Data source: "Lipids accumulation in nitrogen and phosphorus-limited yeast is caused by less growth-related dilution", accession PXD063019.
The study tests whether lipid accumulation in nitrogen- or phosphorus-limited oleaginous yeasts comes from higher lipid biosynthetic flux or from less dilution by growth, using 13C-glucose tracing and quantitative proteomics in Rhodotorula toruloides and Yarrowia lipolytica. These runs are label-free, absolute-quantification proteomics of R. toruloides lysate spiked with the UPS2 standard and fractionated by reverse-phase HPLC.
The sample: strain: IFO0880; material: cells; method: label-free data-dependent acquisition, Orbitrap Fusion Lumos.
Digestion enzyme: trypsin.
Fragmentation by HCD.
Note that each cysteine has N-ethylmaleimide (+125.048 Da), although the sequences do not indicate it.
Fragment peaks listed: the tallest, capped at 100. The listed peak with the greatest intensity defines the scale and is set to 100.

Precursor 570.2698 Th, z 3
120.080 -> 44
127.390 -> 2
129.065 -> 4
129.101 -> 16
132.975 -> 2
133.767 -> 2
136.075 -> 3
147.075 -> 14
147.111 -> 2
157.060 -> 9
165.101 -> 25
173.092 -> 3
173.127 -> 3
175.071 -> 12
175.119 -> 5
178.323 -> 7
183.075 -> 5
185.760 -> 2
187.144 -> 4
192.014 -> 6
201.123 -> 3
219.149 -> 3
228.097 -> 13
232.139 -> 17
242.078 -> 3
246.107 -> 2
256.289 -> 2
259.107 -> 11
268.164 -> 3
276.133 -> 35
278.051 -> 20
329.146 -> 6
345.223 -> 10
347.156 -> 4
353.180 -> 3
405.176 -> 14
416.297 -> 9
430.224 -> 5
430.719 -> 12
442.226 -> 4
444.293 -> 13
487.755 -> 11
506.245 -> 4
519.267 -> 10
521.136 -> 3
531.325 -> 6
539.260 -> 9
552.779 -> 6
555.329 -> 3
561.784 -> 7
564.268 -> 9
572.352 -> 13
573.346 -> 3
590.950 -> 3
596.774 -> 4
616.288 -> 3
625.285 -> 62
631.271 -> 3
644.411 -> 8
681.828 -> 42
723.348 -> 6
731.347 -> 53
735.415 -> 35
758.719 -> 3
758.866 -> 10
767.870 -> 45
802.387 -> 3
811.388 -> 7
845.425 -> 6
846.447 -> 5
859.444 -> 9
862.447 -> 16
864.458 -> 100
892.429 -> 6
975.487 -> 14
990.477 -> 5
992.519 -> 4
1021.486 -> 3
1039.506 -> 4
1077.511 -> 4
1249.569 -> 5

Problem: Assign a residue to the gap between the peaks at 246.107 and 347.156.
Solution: For a gap of 101.049, the match is threonine (T), with residue mass 101.048.

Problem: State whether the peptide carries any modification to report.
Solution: No, there is none to report.

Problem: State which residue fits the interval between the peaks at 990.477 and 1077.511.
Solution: Delta = 87.034; match: serine (S) (residue mass 87.032).

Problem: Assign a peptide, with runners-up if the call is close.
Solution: SSATLGDSMKPDAWSR
ID confidence: secure
Next best: none close

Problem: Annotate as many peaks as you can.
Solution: a2+ 147.08 | b2-H2O+ 157.06 | b2+ 175.07 | y1+ 175.12 | b3-H2O+ 228.10 | b3+ 246.11 | b4-H2O+ 329.15 | b4+ 347.16 | y7++ 430.22 | b5-H2O+ 442.23 | y4+ 519.27 | y9++ 539.26 | p-H2O+++ 564.27 | y10++ 596.77 | y5-H2O+ 616.29 | y11++ 625.29 | y12++ 681.83 | y13-H2O++ 723.35 | y6+ 731.35 | y14-H2O++ 758.87 | y14++ 767.87 | y15-H2O++ 802.39 | y15++ 811.39 | y7+ 859.44 | y8+ 990.48 | y9+ 1077.51 | y11+ 1249.57
Probable co-eluting peptide: FQEYQVIGR, 2+, precursor 570.30. Ions: y2+ 232.14 | b2+ 276.13 | y3+ 345.22 | b3+ 405.18 | y4+ 444.29 | y5+ 572.35 | y6+ 735.42 | y7+ 864.46 | y8+ 992.52